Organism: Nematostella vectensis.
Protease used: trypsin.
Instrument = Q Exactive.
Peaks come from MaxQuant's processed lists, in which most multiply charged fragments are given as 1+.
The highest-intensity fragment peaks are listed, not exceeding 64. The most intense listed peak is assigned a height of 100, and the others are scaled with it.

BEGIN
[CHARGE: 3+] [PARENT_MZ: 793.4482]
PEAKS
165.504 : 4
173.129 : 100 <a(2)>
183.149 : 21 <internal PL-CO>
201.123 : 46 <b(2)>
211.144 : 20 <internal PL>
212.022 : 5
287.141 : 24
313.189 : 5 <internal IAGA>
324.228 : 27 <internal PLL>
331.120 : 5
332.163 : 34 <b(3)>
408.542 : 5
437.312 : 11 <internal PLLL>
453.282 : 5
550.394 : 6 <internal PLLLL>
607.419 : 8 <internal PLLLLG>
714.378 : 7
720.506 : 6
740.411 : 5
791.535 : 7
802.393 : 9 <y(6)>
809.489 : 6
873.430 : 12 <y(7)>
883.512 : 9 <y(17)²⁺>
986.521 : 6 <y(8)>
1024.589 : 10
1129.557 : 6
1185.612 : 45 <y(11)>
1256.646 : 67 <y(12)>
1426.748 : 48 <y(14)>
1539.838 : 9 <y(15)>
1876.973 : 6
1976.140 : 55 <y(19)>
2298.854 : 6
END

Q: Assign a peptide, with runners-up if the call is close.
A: SIMAPLLLLGIAGAAIAGFC(+57.02)YKK (99%)

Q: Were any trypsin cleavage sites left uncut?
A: Missed cleavage count: 1; located after K22.

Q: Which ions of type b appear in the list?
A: b2 and b3.

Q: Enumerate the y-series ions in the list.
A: y6, y7, y8, y11, y12, y14, y15, y17 and y19.

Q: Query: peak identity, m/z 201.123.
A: m/z 201.123: b(2), the first 2 residues (SI), charge 1+.